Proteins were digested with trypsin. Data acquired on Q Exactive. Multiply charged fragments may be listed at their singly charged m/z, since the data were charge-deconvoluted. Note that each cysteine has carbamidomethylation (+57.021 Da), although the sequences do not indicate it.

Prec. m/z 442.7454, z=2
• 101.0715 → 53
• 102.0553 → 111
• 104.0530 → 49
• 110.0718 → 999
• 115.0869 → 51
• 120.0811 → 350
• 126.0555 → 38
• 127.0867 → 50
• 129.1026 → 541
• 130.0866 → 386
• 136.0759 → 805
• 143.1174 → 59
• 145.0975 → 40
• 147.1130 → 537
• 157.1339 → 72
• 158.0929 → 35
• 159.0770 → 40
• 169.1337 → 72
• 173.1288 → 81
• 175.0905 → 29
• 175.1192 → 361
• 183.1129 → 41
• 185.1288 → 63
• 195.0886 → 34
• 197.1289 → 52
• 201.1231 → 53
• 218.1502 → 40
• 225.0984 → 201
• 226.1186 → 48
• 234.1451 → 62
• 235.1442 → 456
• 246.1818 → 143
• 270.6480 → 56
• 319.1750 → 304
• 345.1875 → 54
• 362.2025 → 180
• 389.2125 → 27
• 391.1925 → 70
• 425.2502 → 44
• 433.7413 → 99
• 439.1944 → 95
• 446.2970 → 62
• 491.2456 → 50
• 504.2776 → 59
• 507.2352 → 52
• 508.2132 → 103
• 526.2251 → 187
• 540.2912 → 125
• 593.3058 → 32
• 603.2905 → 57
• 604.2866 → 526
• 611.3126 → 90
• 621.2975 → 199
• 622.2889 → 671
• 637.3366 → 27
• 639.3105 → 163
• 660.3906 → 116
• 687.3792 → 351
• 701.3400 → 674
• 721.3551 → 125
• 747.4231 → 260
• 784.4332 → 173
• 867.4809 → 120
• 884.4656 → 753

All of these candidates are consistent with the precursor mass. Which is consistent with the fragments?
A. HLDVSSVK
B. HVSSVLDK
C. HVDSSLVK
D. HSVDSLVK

It is D, HSVDSLVK. b and y ions that find a matching peak: 4 for A, 2 for B, 7 for C and 9 for D.

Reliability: high
Peaks accounted for: {"imm. H": 110.0718, "y1-H2O+": 129.1026, "y1-NH3+": 130.0866, "y1+": 147.1130, "b2+": 225.0984, "y2+": 246.1818, "precursor-H2O++": 433.7413, "b4+": 439.1944, "y4+": 446.2970, "b5-H2O+": 508.2132, "b5+": 526.2251, "a6+": 611.3126, "b6-H2O+": 621.2975, "b6+": 639.3105, "y6+": 660.3906, "y7+": 747.4231}